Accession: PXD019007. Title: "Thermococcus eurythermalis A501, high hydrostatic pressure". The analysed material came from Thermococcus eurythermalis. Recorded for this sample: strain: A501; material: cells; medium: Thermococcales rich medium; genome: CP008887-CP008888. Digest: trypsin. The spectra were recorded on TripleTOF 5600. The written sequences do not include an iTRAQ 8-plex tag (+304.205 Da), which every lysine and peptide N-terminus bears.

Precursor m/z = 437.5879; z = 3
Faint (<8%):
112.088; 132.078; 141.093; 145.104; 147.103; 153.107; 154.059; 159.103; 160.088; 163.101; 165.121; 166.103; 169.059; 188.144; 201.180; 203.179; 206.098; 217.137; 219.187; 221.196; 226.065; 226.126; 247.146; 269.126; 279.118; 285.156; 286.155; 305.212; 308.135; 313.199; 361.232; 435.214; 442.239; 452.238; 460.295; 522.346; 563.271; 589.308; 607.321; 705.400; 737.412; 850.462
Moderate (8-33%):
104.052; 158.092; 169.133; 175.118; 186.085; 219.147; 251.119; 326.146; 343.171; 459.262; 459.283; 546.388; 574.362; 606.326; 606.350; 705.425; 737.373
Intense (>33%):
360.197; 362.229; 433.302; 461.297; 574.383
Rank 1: GVLMFVGQR (secure, 99%)
Molecular formula: C52[13C]7H99N16[15N]O14S
Cleavages seen: 7 of 8
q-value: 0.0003
Protein match: 4Fe-4S ferredoxin-type domain-containing protein (TEU_09035, A0A097QVG1)
Species: Thermococcus eurythermalis
Neutral mass: 1309.742 Da
Residues the ladder does not order: G7-Q8
Assigned peaks: 104.052 = Imm-M, 112.088 = Imm-R-NH3, 158.092 = y(1)-NH3, 175.118 = y(1), 186.085 = int GQ, 285.156 = int VGQ, 286.155 = y(2)-NH3, 305.212 = intact tag, 343.171 = y(3)-NH3, 360.197 = y(3), 362.229 = b(1), 433.302 = a(2), 442.239 = y(4)-NH3, 459.262 = y(4), 461.297 = b(2), 546.388 = a(3), 574.383 = b(3), 589.308 = y(5)-NH3, 606.326 = y(5), 705.425 = b(4), 737.373 = y(6), 850.462 = y(7)